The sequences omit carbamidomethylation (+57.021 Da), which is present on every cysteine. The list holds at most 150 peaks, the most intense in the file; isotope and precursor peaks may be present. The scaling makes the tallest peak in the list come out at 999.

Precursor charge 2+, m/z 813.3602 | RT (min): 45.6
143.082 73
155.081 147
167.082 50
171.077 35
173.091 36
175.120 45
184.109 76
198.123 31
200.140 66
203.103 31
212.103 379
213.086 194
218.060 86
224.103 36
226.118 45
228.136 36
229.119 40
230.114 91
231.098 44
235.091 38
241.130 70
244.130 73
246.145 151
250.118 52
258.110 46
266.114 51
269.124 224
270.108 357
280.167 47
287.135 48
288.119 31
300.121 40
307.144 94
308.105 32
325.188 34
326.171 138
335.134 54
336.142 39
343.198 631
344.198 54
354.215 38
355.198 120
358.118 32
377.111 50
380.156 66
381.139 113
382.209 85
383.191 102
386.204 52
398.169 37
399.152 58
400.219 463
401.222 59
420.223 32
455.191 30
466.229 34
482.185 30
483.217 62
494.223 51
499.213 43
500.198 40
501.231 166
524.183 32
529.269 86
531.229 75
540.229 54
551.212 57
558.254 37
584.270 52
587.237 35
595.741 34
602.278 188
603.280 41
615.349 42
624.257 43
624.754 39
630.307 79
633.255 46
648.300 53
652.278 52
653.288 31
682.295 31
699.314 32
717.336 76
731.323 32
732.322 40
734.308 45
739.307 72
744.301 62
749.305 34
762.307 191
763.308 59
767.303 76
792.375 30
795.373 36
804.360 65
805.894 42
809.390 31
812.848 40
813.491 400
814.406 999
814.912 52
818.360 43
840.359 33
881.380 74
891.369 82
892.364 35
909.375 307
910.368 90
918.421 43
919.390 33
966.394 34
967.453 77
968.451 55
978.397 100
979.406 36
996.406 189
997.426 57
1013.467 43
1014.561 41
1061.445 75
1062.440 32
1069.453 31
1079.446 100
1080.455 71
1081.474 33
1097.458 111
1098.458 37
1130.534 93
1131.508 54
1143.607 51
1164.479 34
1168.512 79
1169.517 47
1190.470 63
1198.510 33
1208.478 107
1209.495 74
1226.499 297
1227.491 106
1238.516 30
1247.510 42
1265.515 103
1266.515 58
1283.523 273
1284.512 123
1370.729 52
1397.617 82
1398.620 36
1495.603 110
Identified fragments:
y2 +NL	246.145
y3 +P	343.198
y4 +G	400.219
y6 +TE	630.307
y7 +S	717.336
b2 +AA	143.082
b3 +D	258.110
b4 +K	386.204
b5 +D	501.231
b6 +T	602.278
b7 +C	762.307
b8 +F	909.375
b8²⁺	455.191
b9 +S	996.406
b10 +T	1097.458
b11 +E	1226.499
b12 +G	1283.523
y2-H2O	228.136
y2-NH3	229.119
y3-H2O	325.188
y3-NH3	326.171
y4-H2O	382.209
y4-NH3	383.191
b5-H2O	483.217
b6-H2O	584.270
b7-H2O	744.301
b8-H2O	891.369
b9-H2O	978.397
b10-H2O	1079.446
b10-H2O²⁺	540.229
b12-H2O	1265.515
b12-H2O²⁺	633.255
a3	230.114
a8	881.380
a11	1198.510
p-H2O²⁺	804.360
internal GP	155.081
internal PN-CO	184.109
internal TE-CO	203.103
internal PN	212.103
internal TE-H2O	213.086
internal TE	231.098
internal DK	244.130
internal GPN	269.124
internal TEG-H2O	270.108
internal TEG	288.119
internal CF	308.105
internal DTC	377.111
internal EGPN	398.169
internal DTCF	524.183
y3 M+1	344.198
y4 M+1	401.222
b6 M+1	603.280
b7 M+1	763.308
b8-H2O M+1	892.364
b9-H2O M+1	979.406
b10-H2O M+1	1080.455
b10 M+1	1098.458
b12-H2O M+1	1266.515
Best match: AADKDTCFSTEGPNL
Certainty: 99%
Molecular formula: C67H104N18O27S | Precursor error: +1.2 ppm | Cleavages seen: 12 of 14 | Protein match: Albumin (Alb, P07724) | Protein's organism: Mus musculus | Specificity: one end was not made by the enzyme

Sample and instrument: organism=Mus musculus. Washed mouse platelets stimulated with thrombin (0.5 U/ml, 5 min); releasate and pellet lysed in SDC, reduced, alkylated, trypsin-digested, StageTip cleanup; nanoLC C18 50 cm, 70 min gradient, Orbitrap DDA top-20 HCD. Conditions of this sample: genotype: wild type; material: platelet releasate; treatment: thrombin 0.5 U/ml; time: 5 min; sex: male. The proteins were cleaved with trypsin. Measured on Q Exactive HF (HCD).